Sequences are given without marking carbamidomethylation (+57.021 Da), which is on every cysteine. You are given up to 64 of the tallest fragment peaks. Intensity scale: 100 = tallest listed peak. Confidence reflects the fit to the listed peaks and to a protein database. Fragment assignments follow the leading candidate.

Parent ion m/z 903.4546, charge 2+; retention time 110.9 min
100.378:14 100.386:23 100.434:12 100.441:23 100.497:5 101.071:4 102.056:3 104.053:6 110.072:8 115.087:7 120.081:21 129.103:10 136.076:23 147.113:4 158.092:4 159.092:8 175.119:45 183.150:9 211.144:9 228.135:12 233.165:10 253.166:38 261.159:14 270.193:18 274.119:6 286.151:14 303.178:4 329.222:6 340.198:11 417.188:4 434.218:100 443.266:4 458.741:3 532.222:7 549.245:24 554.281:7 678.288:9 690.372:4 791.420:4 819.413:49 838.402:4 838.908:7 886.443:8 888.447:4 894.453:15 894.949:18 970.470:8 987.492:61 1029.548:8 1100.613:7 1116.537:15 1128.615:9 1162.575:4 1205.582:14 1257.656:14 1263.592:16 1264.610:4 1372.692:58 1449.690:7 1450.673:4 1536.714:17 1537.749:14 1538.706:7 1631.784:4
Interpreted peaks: 175.12 y1 +R | 303.18 y2 +Q | 434.22 y3 +M | 549.25 y4 +D | 678.29 y5 +E | 987.49 y8 +PLV | 1116.54 y9 +E | 1263.59 y10 +F | 1449.69 y11 +W | 1536.71 y12 +S | 690.37 b5 | 819.41 b6 +E | 458.74 b7++ +P | 1029.55 b8 +L | 1128.62 b9 +V | 1257.66 b10 +E | 1372.69 b11 +D | 1631.78 b13 +MQ | 158.09 y1-NH3 | 286.15 y2-NH3 | 417.19 y3-NH3 | 532.22 y4-NH3 | 970.47 y8-NH3 | 329.22 a3 | 1100.61 a9 | 894.45 precursor-H2O++ | 894.95 precursor-NH3++ | 183.15 internal PL-CO | 211.14 internal PL | 274.12 internal SW | 554.28 internal PLVED | 101.07 immonium Q | 102.06 immonium E | 104.05 immonium M | 120.08 immonium F | 159.09 immonium W
First choice: (fo)-LKSWFEPLVEDMQR
Confidence: moderate
Observed mass: 1804.895 Da

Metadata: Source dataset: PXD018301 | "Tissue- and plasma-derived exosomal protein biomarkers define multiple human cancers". The study's record names Homo sapiens and Mus musculus. Conditions of this sample: material: exosomes from cell culture supernatant; extract: sequential ultracentrifugation, tryptic digest. Enzyme used for proteolysis: trypsin. Fragmentation technique: HCD.